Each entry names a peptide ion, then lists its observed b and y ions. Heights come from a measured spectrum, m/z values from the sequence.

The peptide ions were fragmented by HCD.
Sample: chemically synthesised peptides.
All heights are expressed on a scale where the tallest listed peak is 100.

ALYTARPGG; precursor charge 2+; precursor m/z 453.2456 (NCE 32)
185.1284 ... 18% <b2>
230.1135 ... 18% <y3>
348.1918 ... 1% <b3>
361.1850 ... 1% <y7²⁺>
386.2146 ... 5% <y4>
457.2518 ... 35% <y5>
558.2994 ... 76% <y6>
676.3777 ... 2% <b6>
721.3628 ... 100% <y7>
834.4468 ... 2% <y8>

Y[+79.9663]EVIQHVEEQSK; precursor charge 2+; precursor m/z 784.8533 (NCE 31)
147.1128 ... 12% <y1>
234.1448 ... 28% <y2>
362.2034 ... 12% <y3>
373.0795 ... 100% <b2>
428.7116 ... 8% <y7²⁺>
472.1479 ... 60% <b3>
491.2460 ... 19% <y4>
492.7409 ... 4% <y8²⁺>
549.2829 ... 23% <y9²⁺>
585.2320 ... 14% <b4>
598.8171 ... 33% <y10²⁺>
604.2552 ... 1% <b9²⁺>
620.2886 ... 32% <y5>
663.3384 ... 9% <y11²⁺>
713.2906 ... 4% <b5>
719.3570 ... 29% <y6>
850.3495 ... 18% <b6>
856.4159 ... 69% <y7>
949.4179 ... 16% <b7>
984.4745 ... 45% <y8>
1078.4604 ... 17% <b8>
1097.5586 ... 34% <y9>
1196.6270 ... 7% <y10>
1207.5031 ... 15% <b9>
1335.5616 ... 11% <b10>
1422.5938 ... 4% <b11>

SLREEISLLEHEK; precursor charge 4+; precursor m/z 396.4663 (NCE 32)
147.1128 ... 15% <y1>
201.1234 ... 36% <b2>
207.1108 ... 6% <y3²⁺>
243.6372 ... 3% <b4²⁺>
276.1554 ... 20% <y2>
308.1585 ... 8% <b5²⁺>
328.1741 ... 18% <y5²⁺>
357.2245 ... 16% <b3>
384.7162 ... 9% <y6²⁺>
408.2165 ... 2% <b7²⁺>
413.2143 ... 54% <y3>
428.2322 ... 10% <y7²⁺>
486.2671 ... 16% <b4>
542.2569 ... 49% <y4>
615.3097 ... 100% <b5>
655.3409 ... 91% <y5>
728.3937 ... 21% <b6>
768.4250 ... 15% <y6>
815.4258 ... 5% <b7>
855.4570 ... 19% <y7>

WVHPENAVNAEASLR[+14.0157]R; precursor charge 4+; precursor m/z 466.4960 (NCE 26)
175.1190 ... 2% <y1>
308.6981 ... 5% <y5²⁺>
373.2194 ... 4% <y6²⁺>
382.1797 ... 3% <b6²⁺>
408.7379 ... 12% <y7²⁺>
417.6983 ... 5% <b7²⁺>
423.2139 ... 5% <b3>
465.7594 ... 100% <y8²⁺>
467.2325 ... 1% <b8²⁺>
480.9233 ... 12% <y13³⁺>
515.2936 ... 19% <y9²⁺>
526.6096 ... 4% <y14³⁺>
550.8122 ... 5% <y10²⁺>
559.6324 ... 4% <y15³⁺>
607.8336 ... 11% <y11²⁺>
649.3093 ... 2% <b5>
672.3549 ... 3% <y12²⁺>
720.8813 ... 17% <y13²⁺>
763.3522 ... 5% <b6>
834.3893 ... 16% <b7>
933.4577 ... 1% <b8>

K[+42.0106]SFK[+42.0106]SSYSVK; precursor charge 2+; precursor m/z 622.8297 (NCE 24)
147.1128 ... 41% <y1>
246.1812 ... 14% <y2>
258.1448 ... 56% <b2>
333.2133 ... 22% <y3>
405.2133 ... 22% <b3>
420.7267 ... 2% <y7²⁺>
494.2609 ... 24% <y8²⁺>
496.2766 ... 11% <y4>
500.2427 ... 4% <b8²⁺>
537.7769 ... 13% <y9²⁺>
575.3188 ... 33% <b4>
583.3086 ... 23% <y5>
662.3508 ... 8% <b5>
670.3406 ... 94% <y6>
749.3828 ... 4% <b6>
840.4462 ... 81% <y7>
912.4462 ... 8% <b7>
987.5146 ... 100% <y8>
999.4782 ... 7% <b8>
1074.5466 ... 78% <y9>
1098.5466 ... 13% <b9>

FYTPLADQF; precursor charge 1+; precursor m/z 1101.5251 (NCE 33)
294.1448 ... 12% <y2>
311.1390 ... 29% <b2>
409.1718 ... 8% <y3>
412.1867 ... 17% <b3>
509.2395 ... 4% <b4>
593.2930 ... 4% <y5>
690.3457 ... 100% <y6>
693.3607 ... 6% <b6>
791.3934 ... 17% <y7>
936.4462 ... 8% <b8>
954.4567 ... 23% <y8>

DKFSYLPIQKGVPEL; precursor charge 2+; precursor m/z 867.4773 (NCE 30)
244.1292 ... 17% <b2>
261.1445 ... 6% <y2>
358.1973 ... 100% <y3>
391.1976 ... 16% <b3>
457.2657 ... 2% <y4>
478.2296 ... 6% <b4>
639.3481 ... 6% <b11²⁺>
641.2930 ... 10% <b5>
642.3821 ... 10% <y6>
688.8823 ... 3% <b12²⁺>
754.3770 ... 24% <b6>
770.4407 ... 5% <y7>
801.9299 ... 3% <b14²⁺>
851.4298 ... 1% <b7>
883.5247 ... 1% <y8>
964.5139 ... 3% <b8>
980.5775 ... 39% <y9>
1092.5724 ... 3% <b9>
1093.6616 ... 9% <y10>
1220.6674 ... 3% <b10>
1256.7249 ... 3% <y11>
1277.6888 ... 5% <b11>
1343.7570 ... 5% <y12>
1376.7573 ... 36% <b12>
1490.8253 ... 3% <y13>

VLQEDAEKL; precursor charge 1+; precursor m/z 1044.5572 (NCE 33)
213.1598 ... 49% <b2>
260.1969 ... 96% <y2>
341.2183 ... 100% <b3>
389.2395 ... 30% <y3>
460.2766 ... 77% <y4>
470.2609 ... 52% <b4>
575.3035 ... 84% <y5>
585.2878 ... 76% <b5>
656.3250 ... 80% <b6>
704.3461 ... 61% <y6>
785.3676 ... 78% <b7>
832.4047 ... 52% <y7>
913.4625 ... 29% <b8>
945.4888 ... 26% <y8>

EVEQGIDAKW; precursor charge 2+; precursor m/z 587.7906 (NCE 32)
205.0972 ... 100% <y1>
229.1183 ... 41% <b2>
333.1921 ... 66% <y2>
358.1609 ... 12% <b3>
404.2292 ... 71% <y3>
485.7456 ... 25% <b9²⁺>
519.2562 ... 65% <y4>
543.2409 ... 11% <b5>
632.3402 ... 13% <y5>
689.3617 ... 83% <y6>
817.4203 ... 28% <y7>
946.4629 ... 53% <y8>
970.4840 ... 12% <b9>

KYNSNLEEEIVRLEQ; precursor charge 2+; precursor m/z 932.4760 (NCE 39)
147.0764 ... 52% <y1>
276.1190 ... 7% <y2>
292.1656 ... 38% <b2>
406.2085 ... 28% <b3>
493.2405 ... 14% <b4>
545.3042 ... 55% <y4>
554.2513 ... 3% <b9²⁺>
607.2834 ... 7% <b5>
644.3726 ... 52% <y5>
720.3675 ... 7% <b6>
738.3781 ... 3% <b12²⁺>
757.4567 ... 65% <y6>
849.4101 ... 7% <b7>
886.4993 ... 69% <y7>
978.4527 ... 7% <b8>
1015.5419 ... 86% <y8>
1107.4952 ... 3% <b9>
1144.5845 ... 100% <y9>
1257.6685 ... 52% <y10>
1371.7114 ... 21% <y11>
1458.7434 ... 14% <y12>